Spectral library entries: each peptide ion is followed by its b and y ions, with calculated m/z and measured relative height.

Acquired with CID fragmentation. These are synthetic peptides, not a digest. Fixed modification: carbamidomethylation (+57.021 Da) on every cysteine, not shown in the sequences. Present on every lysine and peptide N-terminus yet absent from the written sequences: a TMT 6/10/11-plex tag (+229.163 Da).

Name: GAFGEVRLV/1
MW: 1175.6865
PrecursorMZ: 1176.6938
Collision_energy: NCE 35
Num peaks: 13
358.229 6 b(2)
387.271 6 y(3)
486.340 73 y(4)
505.297 17 b(3)
562.319 12 b(4)
615.382 2 y(5)
672.404 6 y(6)
691.361 81 b(5)
790.430 45 b(6)
819.472 10 y(7)
890.509 9 y(8)
946.531 100 b(7)
1059.615 55 b(8)

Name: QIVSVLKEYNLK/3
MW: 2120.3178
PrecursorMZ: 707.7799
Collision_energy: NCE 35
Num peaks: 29
245.184 1 y(2)++
358.229 51 b(1)
376.276 36 y(1)
448.258 2 y(5)++
471.313 46 b(2)
489.360 19 y(2)
570.381 34 b(3)
603.403 28 y(3)
613.915 48 b(7)++
626.887 36 y(6)++
657.413 23 b(4)
678.437 80 b(8)++
683.429 24 y(7)++
732.963 19 y(8)++
756.482 15 b(5)
759.968 24 b(9)++
766.466 43 y(4)
776.479 81 y(9)++
816.990 52 b(10)++
826.013 100 y(10)++
869.566 16 b(6)
873.532 20 b(11)++
882.555 85 y(11)++
895.509 30 y(5)
1226.824 2 b(7)
1252.767 6 y(6)
1355.866 1 b(8)
1365.851 3 y(7)
1632.973 1 b(10)

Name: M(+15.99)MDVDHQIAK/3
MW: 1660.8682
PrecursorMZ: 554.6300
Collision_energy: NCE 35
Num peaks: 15
376.276 33 y(1)
377.206 6 b(1)
413.261 25 y(5)++
447.313 78 y(2)
487.717 31 b(6)++
508.246 3 b(2)
520.309 100 y(7)++
560.397 44 y(3)
608.289 58 b(8)++
623.273 28 b(3)
643.342 11 y(9)++
688.456 22 y(4)
722.341 6 b(4)
837.368 22 b(5)
974.427 8 b(6)

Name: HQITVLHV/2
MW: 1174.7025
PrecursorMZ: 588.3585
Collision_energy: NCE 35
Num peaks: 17
234.152 1 y(4)++
255.145 25 y(2)
355.213 5 b(4)++
367.229 3 b(1)
368.229 10 y(3)
405.248 19 y(7)++
461.290 16 b(6)++
467.298 3 y(4)
495.288 3 b(2)
529.819 100 b(7)++
568.345 4 y(5)
608.372 6 b(3)
681.429 2 y(6)
709.419 7 b(4)
808.488 28 b(5)
809.488 14 y(7)
921.572 93 b(6)

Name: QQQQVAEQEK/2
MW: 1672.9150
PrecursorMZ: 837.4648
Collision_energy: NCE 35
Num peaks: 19
358.229 27 b(1)
376.276 35 y(1)
486.287 19 b(2)
505.318 38 y(2)
594.825 12 y(8)++
614.346 42 b(3)
633.377 69 y(3)
742.405 100 b(4)
762.419 42 y(4)
833.457 8 y(5)
841.473 8 b(5)
912.510 19 b(6)
932.525 35 y(6)
1041.553 65 b(7)
1060.584 31 y(7)
1169.611 38 b(8)
1188.642 38 y(8)
1298.654 35 b(9)
1316.701 31 y(9)

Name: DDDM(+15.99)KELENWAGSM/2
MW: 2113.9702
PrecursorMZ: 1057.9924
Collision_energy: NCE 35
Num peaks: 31
345.197 17 b(1)
460.224 38 b(2)
551.228 4 y(5)
575.251 100 b(3)
661.339 5 b(7)++
665.271 5 y(6)
697.353 1 y(10)++
722.286 3 b(4)
725.860 23 b(8)++
782.882 32 b(9)++
794.314 5 y(7)
828.384 2 y(12)++
875.922 45 b(10)++
885.897 5 y(13)++
907.398 32 y(8)
911.440 57 b(11)++
939.951 30 b(12)++
983.467 37 b(13)++
1036.440 14 y(9)
1079.544 2 b(5)
1208.587 9 b(6)
1321.671 7 b(7)
1393.698 6 y(10)
1450.714 15 b(8)
1540.734 32 y(11)
1564.756 5 b(9)
1655.761 11 y(12)
1750.836 1 b(10)
1770.788 7 y(13)
1821.873 3 b(11)
1878.894 3 b(12)

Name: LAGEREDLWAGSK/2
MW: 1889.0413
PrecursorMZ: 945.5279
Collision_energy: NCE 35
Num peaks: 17
376.276 17 y(1)
414.291 8 b(2)
520.329 17 y(3)
591.366 17 y(4)
600.355 8 b(4)
645.854 17 y(9)++
714.378 17 b(11)++
756.457 8 b(5)
774.404 8 y(12)++
777.446 17 y(5)
885.499 25 b(6)
890.530 100 y(6)
1000.526 100 b(7)
1005.557 8 y(7)
1113.610 8 b(8)
1299.689 8 b(9)
1370.727 8 b(10)

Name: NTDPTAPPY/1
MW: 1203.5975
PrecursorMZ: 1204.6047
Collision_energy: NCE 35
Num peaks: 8
376.187 2 y(3)
445.261 2 b(2)
560.288 61 b(3)
645.324 3 y(6)
758.388 15 b(5)
829.425 100 b(6)
926.478 5 b(7)
1023.531 1 b(8)

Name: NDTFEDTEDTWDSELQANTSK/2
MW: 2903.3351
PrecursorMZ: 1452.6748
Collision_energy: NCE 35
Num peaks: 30
459.240 14 b(2)
463.308 7 y(2)
560.288 8 b(3)
564.355 2 y(3)
661.344 3 y(10)++
678.398 17 y(4)
707.356 6 b(4)
749.435 20 y(5)
754.383 1 y(11)++
836.399 20 b(5)
877.494 16 y(6)
951.426 79 b(6)
990.578 22 y(7)
1034.979 2 y(16)++
1052.473 11 b(7)
1099.500 3 y(17)++
1119.621 7 y(8)
1181.516 25 b(8)
1206.653 100 y(9)
1296.543 70 b(9)
1321.680 26 y(10)
1397.591 17 b(10)
1507.759 13 y(11)
1583.670 3 b(11)
1608.807 56 y(12)
1698.697 62 b(12)
1723.834 18 y(13)
1852.876 6 y(14)
1914.771 9 b(14)
1953.924 27 y(15)